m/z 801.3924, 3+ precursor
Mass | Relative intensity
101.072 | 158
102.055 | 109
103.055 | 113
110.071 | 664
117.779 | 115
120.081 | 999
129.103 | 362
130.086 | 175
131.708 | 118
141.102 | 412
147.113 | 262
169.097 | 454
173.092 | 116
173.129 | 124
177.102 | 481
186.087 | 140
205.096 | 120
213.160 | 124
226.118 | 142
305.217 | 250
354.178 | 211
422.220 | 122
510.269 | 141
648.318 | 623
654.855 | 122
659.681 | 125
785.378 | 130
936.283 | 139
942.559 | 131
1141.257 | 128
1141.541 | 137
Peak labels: 147.113 [y1 +K], 422.220 [y4 +SST], 648.318 [y6 +PE], 785.378 [y7 +H], 1141.541 [y11], 205.096 [b2 +GF], 129.103 [y1-H2O], 130.086 [y1-NH3], 177.102 [a2], 141.102 [int PA-CO], 169.097 [int PA], 186.087 [int GQ], 213.160 [int VL], 226.118 [int PAG], 354.178 [int PAGQ], 101.072 [imm. Q], 102.055 [imm. E], 110.071 [imm. H], 120.081 [imm. F]
Sequence: GFPAGQGVLEGFTGDLAHPESSTK
Reliability: high
Chemical formula: C106H160N28O36; Theoretical neutral mass: 2401.1550 Da; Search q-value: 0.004; Protein: Uncharacterized protein (H16_B1069, Q0K2B4); Position in protein: 78-101; Measured neutral mass: 2401.155 Da; Order not fixed by the main ion series: G1-F2, P3-T13, G14-A17, P19-E20, S21-T23

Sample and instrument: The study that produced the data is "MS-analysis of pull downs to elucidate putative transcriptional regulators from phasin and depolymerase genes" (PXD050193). The sample originates from Cupriavidus necator H16. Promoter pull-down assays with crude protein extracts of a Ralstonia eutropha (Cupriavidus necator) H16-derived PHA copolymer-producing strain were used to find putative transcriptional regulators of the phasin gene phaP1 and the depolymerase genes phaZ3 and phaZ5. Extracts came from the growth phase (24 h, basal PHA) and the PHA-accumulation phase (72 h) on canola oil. The sample: strain: Re2058/pCB113 (derived from H16); material: promoter pull-down eluate from crude protein extract; medium: mineral salts medium with canola oil and urea; treatment: promoter DNA pull-down. The sample was digested using trypsin. Mass spectrometer used: Q Exactive HF. The peak lists were processed by MaxQuant, which moves fragments of known charge to their 1+ m/z.